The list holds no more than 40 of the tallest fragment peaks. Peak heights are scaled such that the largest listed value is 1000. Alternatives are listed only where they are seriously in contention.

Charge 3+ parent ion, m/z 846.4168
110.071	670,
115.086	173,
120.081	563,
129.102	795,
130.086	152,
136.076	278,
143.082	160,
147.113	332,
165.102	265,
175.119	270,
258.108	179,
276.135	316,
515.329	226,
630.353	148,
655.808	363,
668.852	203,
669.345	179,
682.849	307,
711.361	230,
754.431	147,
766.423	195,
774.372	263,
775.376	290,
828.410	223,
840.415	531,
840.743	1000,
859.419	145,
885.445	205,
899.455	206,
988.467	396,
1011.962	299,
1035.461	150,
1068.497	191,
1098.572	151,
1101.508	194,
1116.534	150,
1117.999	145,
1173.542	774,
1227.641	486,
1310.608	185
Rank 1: LREIELLCQEHGQENDDLVQR, probability 0.99
Modified residues: none
Calculated mass: 2536.2340 Da
Error: -2.1 ppm
Share of listed intensity explained: 55%
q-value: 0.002
Neutral mass: 2536.229 Da
Residues the ladder does not order: L1-L6, L7-E10, N15-D16, V19-Q20
What each peak is:
110.071,immonium H
175.119,y1
258.108,internal QE
515.329,y4
630.353,y5
655.808,y11^2
682.849,b11^2
711.361,b12^2
754.431,b6
840.415,precursor-H2O^3
840.743,precursor-NH3^3
859.419,y7
988.467,y8
1011.962,b17^2
1068.497,b18^2
1116.534,y9
1173.542,y10
1227.641,b10
1310.608,y11

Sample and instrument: Species in the dataset: Homo sapiens and Mus musculus. Sample details: strain: C57BL/6; material: cerebellum; genotype: wild type; extract: whole tissue lysate (8 M urea); method: Orbitrap Exploris 480. Proteolysis was carried out with trypsin. Which fragmentation method? HCD.